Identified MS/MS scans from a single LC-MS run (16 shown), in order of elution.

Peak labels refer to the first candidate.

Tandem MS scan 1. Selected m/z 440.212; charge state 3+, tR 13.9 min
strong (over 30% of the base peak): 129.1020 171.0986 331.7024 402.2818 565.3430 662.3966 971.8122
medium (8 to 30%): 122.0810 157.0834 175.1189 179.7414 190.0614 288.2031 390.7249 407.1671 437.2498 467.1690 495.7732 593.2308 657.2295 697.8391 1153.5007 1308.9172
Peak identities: y3 = 402.2818 | y4 = 565.3430 | y5 = 662.3966 | y5++ = 331.7024 | b6 = 657.2295 | y1-H2O = 129.1020 | b4-CH4SO = 407.1671 | b6-CH4SO = 593.2308
Candidate peptides:
  AM[+15.9949]HDADPYVRK - 0.90
Explained intensity: 58%
Bond coverage: 3 of 10
Precursor neutral mass: 1317.614 Da

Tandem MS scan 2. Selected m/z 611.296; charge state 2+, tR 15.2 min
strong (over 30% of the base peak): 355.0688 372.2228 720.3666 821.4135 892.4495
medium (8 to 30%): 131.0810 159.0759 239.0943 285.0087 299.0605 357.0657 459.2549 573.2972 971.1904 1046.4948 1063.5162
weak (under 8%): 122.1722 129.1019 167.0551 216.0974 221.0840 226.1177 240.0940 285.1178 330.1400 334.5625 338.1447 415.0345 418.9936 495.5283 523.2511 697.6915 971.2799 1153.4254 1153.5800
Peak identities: y3 = 372.2228 | y4 = 459.2549 | y5 = 573.2972 | y6 = 720.3666 | y7 = 821.4135 | y8 = 892.4495 | y10 = 1063.5162 | b2 = 159.0759 | b3 = 216.0974 | b4 = 330.1400 | y1-H2O = 129.1019 | y10-NH3 = 1046.4948 | y10-H2O++ = 523.2511 | a2 = 131.0810 | PQ internal = 226.1177
Candidate peptides:
  SAGNATFNSPQK - 0.99
Explained intensity: 54%
Bond coverage: 8 of 11
Precursor neutral mass: 1220.577 Da

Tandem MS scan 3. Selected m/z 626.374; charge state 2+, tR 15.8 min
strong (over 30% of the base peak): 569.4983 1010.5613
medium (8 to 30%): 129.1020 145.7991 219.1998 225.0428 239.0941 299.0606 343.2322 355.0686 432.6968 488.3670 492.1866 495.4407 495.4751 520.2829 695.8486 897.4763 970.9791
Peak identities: y3 = 343.2322 | y8 = 897.4763 | y9 = 1010.5613 | y1-H2O = 129.1020
Candidate peptides:
  KIITNNPQPVK - 0.90
Explained intensity: 33%
Bond coverage: 3 of 10
Precursor neutral mass: 1250.733 Da

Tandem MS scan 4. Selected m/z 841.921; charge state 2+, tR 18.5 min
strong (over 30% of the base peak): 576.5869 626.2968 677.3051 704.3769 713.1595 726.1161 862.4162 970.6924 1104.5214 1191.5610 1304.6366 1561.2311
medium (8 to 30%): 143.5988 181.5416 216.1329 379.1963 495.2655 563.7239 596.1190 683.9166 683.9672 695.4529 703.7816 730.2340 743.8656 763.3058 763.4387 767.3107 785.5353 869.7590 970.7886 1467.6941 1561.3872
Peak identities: y10 = 1104.5214 | y11 = 1191.5610 | y12 = 1304.6366 | y13 = 1467.6941 | b2 = 216.1329 | b3 = 379.1963
Candidate peptides:
  SKYLSAQEENLSASR - 0.90
Explained intensity: 20%
Bond coverage: 4 of 14
Precursor neutral mass: 1681.827 Da

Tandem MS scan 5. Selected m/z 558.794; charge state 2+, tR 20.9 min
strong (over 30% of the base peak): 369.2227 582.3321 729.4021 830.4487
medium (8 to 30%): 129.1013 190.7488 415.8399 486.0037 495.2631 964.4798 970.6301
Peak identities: y3 = 369.2227 | y5 = 582.3321 | y6 = 729.4021 | y7 = 830.4487
Candidate peptides:
  GTQTFNVPPR - 0.90
Explained intensity: 67%
Bond coverage: 4 of 9
Precursor neutral mass: 1115.573 Da

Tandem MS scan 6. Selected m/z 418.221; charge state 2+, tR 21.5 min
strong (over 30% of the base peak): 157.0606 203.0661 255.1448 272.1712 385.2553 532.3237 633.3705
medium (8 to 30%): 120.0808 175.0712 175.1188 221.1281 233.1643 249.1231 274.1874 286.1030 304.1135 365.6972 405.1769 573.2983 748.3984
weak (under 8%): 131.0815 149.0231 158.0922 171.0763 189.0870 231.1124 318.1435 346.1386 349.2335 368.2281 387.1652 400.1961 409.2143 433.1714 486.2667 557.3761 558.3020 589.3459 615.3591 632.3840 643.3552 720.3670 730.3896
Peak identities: y1 = 175.1188 | y2 = 272.1712 | y3 = 385.2553 | y4 = 532.3237 | y5 = 633.3705 | y6 = 748.3984 | b2 = 203.0661 | b3 = 304.1135 | y1-NH3 = 158.0922 | y2-NH3 = 255.1448 | y3-NH3 = 368.2281 | y5-H2O = 615.3591 | y6-H2O = 730.3896 | y6-H2O++ = 365.6972 | b3-H2O = 286.1030 | b4-H2O = 433.1714 | a2 = 175.0712 | p-H2O++ = 409.2143 | TF-CO internal = 221.1281 | TF-H2O internal = 231.1124 | TF internal = 249.1231 | immonium F = 120.0808
Candidate peptides:
  SDTFIPR - 0.99
Explained intensity: 82%
Bond coverage: 6 of 6
Precursor neutral mass: 834.427 Da

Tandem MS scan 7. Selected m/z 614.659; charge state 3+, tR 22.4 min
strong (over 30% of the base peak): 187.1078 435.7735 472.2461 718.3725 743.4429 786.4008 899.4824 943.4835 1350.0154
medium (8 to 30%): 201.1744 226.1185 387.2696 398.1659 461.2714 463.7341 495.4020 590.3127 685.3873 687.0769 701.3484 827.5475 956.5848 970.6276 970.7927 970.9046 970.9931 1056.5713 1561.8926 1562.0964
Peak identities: y4 = 461.2714 | y5 = 590.3127 | y6 = 718.3725 | y8 = 943.4835 | y8++ = 472.2461 | y9 = 1056.5713 | b7 = 786.4008 | b8 = 899.4824 | y6-NH3 = 701.3484 | y8-NH3++ = 463.7341 | b4-H2O = 398.1659 | a2 = 187.1078 | PQ internal = 226.1185
Candidate peptides:
  DVSNKLELPQQESINK - 0.90
Explained intensity: 59%
Bond coverage: 5 of 15
Precursor neutral mass: 1840.955 Da

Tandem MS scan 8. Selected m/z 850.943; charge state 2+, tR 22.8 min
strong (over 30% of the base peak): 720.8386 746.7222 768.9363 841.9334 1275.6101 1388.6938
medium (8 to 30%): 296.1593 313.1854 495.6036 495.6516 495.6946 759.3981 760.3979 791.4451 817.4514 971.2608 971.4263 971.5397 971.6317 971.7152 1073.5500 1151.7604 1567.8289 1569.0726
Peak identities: y6 = 759.3981 | y9 = 1073.5500 | y11 = 1275.6101 | y12 = 1388.6938 | b3 = 313.1854 | b3-NH3 = 296.1593 | p-H2O++ = 841.9334
Candidate peptides:
  QAILSDSNINQEQIK - 0.90
Explained intensity: 34%
Bond coverage: 4 of 14
Precursor neutral mass: 1699.871 Da

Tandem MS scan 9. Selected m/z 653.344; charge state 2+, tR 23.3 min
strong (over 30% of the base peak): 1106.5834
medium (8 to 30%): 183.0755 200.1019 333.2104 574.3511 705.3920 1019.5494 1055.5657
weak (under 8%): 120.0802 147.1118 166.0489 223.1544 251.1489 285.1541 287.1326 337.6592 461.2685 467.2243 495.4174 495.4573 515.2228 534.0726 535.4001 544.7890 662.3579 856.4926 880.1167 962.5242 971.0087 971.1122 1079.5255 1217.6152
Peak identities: y1 = 147.1118 | y3 = 333.2104 | y4 = 461.2685 | y5 = 574.3511 | y6 = 705.3920 | y9 = 962.5242 | y10 = 1019.5494 | y11 = 1106.5834 | b2 = 200.1019 | b3 = 287.1326 | y11-H2O++ = 544.7890 | y12-NH3 = 1217.6152 | b2-NH3 = 183.0755
Candidate peptides:
  AQSGGSLMLQSVK - 0.99
Explained intensity: 67%
Bond coverage: 8 of 12
Precursor neutral mass: 1304.673 Da

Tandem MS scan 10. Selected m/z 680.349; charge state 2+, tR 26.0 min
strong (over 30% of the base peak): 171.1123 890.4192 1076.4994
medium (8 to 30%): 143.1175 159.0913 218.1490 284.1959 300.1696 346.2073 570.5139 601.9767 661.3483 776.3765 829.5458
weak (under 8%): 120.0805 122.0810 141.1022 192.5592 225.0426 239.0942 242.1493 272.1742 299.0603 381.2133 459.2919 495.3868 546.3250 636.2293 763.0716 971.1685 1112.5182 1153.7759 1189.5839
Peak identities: y2 = 218.1490 | y3 = 346.2073 | y4 = 459.2919 | y5 = 546.3250 | y6 = 661.3483 | y7 = 776.3765 | y8 = 890.4192 | y9 = 1076.4994 | y10 = 1189.5839 | b2 = 171.1123 | b3 = 284.1959 | a2 = 143.1175 | LQ internal = 242.1493 | LW-CO internal = 272.1742 | LW internal = 300.1696 | immonium W = 159.0913
Candidate peptides:
  AVLWNDDSLQAK - 0.99
Explained intensity: 70%
Bond coverage: 9 of 11
Precursor neutral mass: 1358.683 Da

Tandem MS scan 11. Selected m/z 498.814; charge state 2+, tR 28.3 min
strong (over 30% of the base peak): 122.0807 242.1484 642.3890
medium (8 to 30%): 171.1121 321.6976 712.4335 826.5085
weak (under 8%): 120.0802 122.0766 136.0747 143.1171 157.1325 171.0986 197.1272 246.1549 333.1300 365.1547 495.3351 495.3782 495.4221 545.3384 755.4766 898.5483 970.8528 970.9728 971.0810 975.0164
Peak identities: y5 = 545.3384 | y6 = 642.3890 | y6++ = 321.6976 | y7 = 755.4766 | y8 = 826.5085 | b2 = 171.1121 | b3 = 242.1484 | a2 = 143.1171
Candidate peptides:
  VAALPSLIGR - 0.90
Explained intensity: 64%
Bond coverage: 4 of 9
Precursor neutral mass: 995.613 Da

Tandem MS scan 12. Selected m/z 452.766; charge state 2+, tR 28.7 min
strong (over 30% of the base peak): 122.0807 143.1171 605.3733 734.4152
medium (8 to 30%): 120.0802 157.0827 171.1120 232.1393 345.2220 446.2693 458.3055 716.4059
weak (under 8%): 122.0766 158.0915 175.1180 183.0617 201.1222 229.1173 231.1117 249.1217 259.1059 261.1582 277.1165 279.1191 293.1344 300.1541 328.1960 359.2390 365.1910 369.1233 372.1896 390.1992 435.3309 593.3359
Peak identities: y1 = 175.1180 | y2 = 232.1393 | y3 = 345.2220 | y4 = 458.3055 | y5 = 605.3733 | y6 = 734.4152 | b2 = 171.1120 | b3 = 300.1541 | y1-NH3 = 158.0915 | y3-NH3 = 328.1960 | y6-H2O = 716.4059 | a2 = 143.1171 | VE-CO internal = 201.1222 | VE internal = 229.1173 | EF-CO internal = 249.1217 | EF-H2O internal = 259.1059 | FL internal = 261.1582 | EF internal = 277.1165 | EFL-H2O internal = 372.1896 | EFL internal = 390.1992 | immonium F = 120.0802
Candidate peptides:
  AVEFLLGR - 0.99
Explained intensity: 76%
Bond coverage: 6 of 7
Precursor neutral mass: 903.517 Da

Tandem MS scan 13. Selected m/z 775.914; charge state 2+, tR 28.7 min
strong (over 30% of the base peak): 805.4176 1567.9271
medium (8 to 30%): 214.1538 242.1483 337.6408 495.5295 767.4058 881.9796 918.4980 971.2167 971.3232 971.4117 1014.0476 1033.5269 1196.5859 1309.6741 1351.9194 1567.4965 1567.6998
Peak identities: y7 = 805.4176 | y8 = 918.4980 | y9 = 1033.5269 | y10 = 1196.5859 | y11 = 1309.6741 | b2 = 242.1483 | a2 = 214.1538 | p-NH3++ = 767.4058
Candidate peptides:
  QLIYDIPTNQFAK - 0.90
Explained intensity: 51%
Bond coverage: 5 of 12
Precursor neutral mass: 1549.813 Da

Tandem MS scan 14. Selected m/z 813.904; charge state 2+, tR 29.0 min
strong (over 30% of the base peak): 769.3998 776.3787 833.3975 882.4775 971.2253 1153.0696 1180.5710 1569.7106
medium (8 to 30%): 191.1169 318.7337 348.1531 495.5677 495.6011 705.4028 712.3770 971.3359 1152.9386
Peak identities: y6 = 776.3787 | y7 = 833.3975 | y10 = 1180.5710 | b3 = 348.1531 | y6-CH4SO = 712.3770 | y7-CH4SO = 769.3998 | a2 = 191.1169
Candidate peptides:
  FAEVYAIGPLPM[+15.9949]M[+15.9949]R - 0.90
Explained intensity: 56%
Bond coverage: 4 of 13
Precursor neutral mass: 1625.793 Da

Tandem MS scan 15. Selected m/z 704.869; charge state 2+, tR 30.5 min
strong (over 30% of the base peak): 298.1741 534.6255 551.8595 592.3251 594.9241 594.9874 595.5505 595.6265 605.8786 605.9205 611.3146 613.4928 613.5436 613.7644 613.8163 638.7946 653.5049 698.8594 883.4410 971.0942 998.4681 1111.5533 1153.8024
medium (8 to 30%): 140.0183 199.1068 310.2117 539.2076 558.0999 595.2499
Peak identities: y5 = 611.3146 | y9 = 998.4681 | y10 = 1111.5533 | b2 = 199.1068 | b3 = 298.1741 | PVL internal = 310.2117
Candidate peptides:
  TPVLAAMNPYFGK - 0.90
Explained intensity: 30%
Bond coverage: 4 of 12
Precursor neutral mass: 1407.723 Da

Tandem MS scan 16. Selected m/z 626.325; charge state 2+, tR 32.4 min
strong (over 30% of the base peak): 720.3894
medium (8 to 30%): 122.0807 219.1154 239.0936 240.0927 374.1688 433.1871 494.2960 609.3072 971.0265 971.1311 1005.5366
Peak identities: y4 = 494.2960 | y6 = 720.3894 | y8 = 1005.5366 | b3 = 433.1871 | a2 = 219.1154 | PEF internal = 374.1688
Candidate peptides:
  M[+15.9949]VWVPEFLSK - 0.90
Explained intensity: 61%
Bond coverage: 4 of 9
Precursor neutral mass: 1250.635 Da

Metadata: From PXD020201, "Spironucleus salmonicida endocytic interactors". Sample species: Spironucleus salmonicida. Recorded for this sample: extract: native anti-HA co-immunoprecipitation eluate. Digest: trypsin. The data come from Orbitrap Fusion Lumos.